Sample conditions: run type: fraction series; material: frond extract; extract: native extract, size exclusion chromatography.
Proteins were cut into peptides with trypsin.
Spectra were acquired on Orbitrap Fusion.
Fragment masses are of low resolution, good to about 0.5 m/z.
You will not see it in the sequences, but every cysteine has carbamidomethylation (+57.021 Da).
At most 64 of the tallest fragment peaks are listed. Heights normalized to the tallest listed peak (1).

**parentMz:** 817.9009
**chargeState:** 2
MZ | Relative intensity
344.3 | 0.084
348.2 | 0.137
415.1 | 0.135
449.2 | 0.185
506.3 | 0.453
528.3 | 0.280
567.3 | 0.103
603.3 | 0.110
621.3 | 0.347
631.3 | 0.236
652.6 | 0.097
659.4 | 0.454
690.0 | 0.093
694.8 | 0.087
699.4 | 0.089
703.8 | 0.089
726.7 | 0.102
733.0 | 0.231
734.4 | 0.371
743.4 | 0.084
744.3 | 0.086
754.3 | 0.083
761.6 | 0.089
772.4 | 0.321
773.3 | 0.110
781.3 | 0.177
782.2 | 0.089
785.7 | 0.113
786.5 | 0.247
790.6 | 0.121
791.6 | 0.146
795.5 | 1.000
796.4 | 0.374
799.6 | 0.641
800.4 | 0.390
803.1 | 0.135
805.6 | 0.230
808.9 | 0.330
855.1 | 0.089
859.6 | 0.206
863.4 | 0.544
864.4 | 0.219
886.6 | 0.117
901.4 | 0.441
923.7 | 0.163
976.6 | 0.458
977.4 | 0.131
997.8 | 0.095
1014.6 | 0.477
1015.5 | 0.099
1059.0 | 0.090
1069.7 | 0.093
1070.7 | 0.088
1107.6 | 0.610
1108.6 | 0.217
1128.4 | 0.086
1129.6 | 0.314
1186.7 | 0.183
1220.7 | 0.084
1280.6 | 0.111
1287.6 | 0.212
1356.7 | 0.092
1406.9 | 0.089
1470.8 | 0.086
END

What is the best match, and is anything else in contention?
  DLDALMLELDGTSNK (confidence 99%)

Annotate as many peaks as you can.
  348.2 y3
  449.2 y4
  506.3 y5
  621.3 y6
  734.4 y7
  863.4 y8
  976.6 y9
  1107.6 y10
  1220.7 y11
  703.8 y13^2
  344.3 b3
  415.1 b4
  528.3 b5
  659.4 b6
  772.4 b7
  901.4 b8
  1014.6 b9
  1129.6 b10
  1186.7 b11
  1287.6 b12
  603.3 y6-H2O
  1356.7 b13-H2O
  1470.8 b14-H2O
  631.3 a6
  808.9 prec-H2O^2
  773.3 b7 M+1
  864.4 y8 M+1
  1015.5 b9 M+1
  1108.6 y10 M+1

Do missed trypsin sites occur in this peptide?
Missed sites: 0.